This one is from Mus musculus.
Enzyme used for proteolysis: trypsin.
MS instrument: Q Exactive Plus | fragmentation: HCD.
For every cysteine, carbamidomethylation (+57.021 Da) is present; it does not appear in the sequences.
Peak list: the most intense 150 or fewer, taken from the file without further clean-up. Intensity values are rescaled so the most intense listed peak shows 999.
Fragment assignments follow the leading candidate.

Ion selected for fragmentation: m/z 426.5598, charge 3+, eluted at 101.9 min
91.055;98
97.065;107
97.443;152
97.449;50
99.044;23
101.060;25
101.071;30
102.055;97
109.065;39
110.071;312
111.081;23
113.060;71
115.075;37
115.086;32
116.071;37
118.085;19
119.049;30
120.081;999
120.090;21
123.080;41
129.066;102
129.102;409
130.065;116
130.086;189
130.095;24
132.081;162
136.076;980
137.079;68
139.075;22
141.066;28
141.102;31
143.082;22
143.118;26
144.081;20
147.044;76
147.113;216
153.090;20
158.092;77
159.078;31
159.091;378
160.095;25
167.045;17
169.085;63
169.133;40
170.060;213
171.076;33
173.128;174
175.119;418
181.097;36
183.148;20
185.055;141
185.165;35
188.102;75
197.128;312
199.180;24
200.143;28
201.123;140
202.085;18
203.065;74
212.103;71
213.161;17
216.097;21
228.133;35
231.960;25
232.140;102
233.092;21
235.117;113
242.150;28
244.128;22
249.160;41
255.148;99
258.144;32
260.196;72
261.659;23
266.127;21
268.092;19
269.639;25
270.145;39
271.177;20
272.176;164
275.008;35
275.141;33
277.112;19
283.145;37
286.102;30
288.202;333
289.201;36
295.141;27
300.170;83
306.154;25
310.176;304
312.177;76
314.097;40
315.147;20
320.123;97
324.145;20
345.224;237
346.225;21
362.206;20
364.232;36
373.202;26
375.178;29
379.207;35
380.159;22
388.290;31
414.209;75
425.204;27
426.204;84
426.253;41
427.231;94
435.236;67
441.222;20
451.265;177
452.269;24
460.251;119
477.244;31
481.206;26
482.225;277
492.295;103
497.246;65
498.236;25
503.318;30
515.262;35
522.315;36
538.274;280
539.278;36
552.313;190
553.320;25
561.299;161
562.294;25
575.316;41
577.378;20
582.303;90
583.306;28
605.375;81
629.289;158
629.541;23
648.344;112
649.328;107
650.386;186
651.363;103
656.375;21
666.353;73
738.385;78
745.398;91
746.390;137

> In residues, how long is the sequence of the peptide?
Residue count: 10.

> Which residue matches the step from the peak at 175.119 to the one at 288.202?
Gap 113.083: leucine or isoleucine (L/I), residue mass 113.084.

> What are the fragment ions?
136.076 is immonium Y, 175.119 is y(1), 159.091 is immonium W, 288.202 is y(2), 552.313 is y(4), 451.265 is y(3), 272.176 is a(2), 648.344 is y(5)-H2O, 649.328 is y(5)-NH3, 745.398 is y(6)-H2O, 300.170 is b(2), 158.092 is y(1)-NH3, 414.209 is b(3), 666.353 is y(5), 137.079 is immonium Y isotope, 497.246 is b(4)-H2O, 515.262 is b(4), 373.202 is y(6)-H2O 2+, 498.236 is b(4)-NH3, 553.320 is y(4) isotope, 160.095 is immonium W isotope, 452.269 is y(3) isotope, 271.177 is y(2)-NH3

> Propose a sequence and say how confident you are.
WLNTPNTYLR (secure)

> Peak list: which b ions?
b2, b3 and b4.

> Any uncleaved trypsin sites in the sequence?
No, none.